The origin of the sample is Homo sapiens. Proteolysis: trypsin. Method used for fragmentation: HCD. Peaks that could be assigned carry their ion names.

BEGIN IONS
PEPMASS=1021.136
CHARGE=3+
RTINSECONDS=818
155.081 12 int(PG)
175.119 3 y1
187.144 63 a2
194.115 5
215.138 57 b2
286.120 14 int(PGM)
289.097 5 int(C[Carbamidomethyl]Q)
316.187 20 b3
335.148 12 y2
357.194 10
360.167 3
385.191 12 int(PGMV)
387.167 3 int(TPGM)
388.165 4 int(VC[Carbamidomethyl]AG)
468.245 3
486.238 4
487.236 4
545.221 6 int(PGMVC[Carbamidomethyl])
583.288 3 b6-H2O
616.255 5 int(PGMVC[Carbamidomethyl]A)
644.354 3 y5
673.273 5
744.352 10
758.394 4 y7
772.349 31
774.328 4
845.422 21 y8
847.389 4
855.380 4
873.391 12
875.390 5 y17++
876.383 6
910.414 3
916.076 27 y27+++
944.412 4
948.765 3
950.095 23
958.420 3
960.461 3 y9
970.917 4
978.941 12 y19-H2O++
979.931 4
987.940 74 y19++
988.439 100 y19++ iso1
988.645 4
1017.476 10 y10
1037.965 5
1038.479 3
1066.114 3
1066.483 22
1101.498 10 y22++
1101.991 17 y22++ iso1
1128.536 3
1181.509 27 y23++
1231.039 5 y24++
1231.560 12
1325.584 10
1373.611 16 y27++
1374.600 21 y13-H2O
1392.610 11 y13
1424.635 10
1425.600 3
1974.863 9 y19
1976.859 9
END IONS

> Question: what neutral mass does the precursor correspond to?
Multiplying (m/z − 1.00728) by 3 gives a neutral mass of 3060.386 Da.

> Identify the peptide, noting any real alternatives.
TITPGMVC[Carbamidomethyl]AGVPQGGKDSC[Carbamidomethyl]QGDSGGPLVC[Carbamidomethyl]R (prob. 0.99)